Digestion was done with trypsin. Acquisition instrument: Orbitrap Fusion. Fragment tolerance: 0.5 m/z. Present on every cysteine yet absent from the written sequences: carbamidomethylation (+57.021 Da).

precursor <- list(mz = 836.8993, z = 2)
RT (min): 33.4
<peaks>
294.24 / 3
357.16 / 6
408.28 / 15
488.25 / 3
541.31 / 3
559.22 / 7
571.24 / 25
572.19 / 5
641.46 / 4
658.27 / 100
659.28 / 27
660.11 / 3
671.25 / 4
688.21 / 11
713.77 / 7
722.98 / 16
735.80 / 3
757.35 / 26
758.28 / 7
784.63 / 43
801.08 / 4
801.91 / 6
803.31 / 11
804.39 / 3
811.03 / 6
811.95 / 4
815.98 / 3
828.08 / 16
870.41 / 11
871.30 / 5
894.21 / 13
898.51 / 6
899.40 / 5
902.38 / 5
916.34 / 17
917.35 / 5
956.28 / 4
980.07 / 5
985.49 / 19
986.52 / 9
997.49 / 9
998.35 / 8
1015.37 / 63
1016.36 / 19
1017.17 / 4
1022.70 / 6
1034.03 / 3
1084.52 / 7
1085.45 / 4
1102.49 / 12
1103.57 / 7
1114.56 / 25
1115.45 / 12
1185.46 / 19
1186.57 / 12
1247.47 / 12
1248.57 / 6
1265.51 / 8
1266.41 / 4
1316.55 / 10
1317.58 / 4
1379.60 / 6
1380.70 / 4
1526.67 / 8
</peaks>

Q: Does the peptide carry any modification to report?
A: No, none to report.

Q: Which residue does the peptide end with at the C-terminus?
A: Lysine (K)

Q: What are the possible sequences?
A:
1) LDQMAEDLVSYNFK - secure

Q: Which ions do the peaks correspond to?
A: y5 658.27, b9 1015.37, y5 M+1 659.28, y6 757.35, y4 571.24, y9 1114.56, b9 M+1 1016.36, y8 985.49, y10 1185.46, b8 916.34, y12²⁺ 722.98, p-H2O²⁺ 828.08, y3 408.28, y9 M+1 1115.45, y10 M+1 1186.57, b10 1102.49, b11-H2O 1247.47, b6 688.21, b7 803.31, y7 870.41, y11 1316.55, y8 M+1 986.52, b9-H2O 997.49, b13 1526.67, b11 1265.51, b5 559.22, b10-H2O 1084.52, y6 M+1 758.28, b10 M+1 1103.57, b3 357.16, b12 1379.60, y4 M+1 572.19, b8 M+1 917.35, y7 M+1 871.30, b12 M+1 1380.70, y11 M+1 1317.58, b6-NH3 671.25, b11 M+1 1266.41, y2 294.24, b4 488.25, b7 M+1 804.39, b5-H2O 541.31

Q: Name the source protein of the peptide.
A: Selenate reductase subunit YgfK (B2M23_18870, A0AAC9QXC5), residues 388 to 401; the same sequence is also encoded elsewhere (other genes: 2).

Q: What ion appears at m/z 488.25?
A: The ion b4 accounts for m/z 488.25: the first 4 residues (LDQM), charge 1+.

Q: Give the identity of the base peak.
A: The ion at m/z 658.27 is y5, corresponding to the last 5 residues (SYNFK), charge 1+.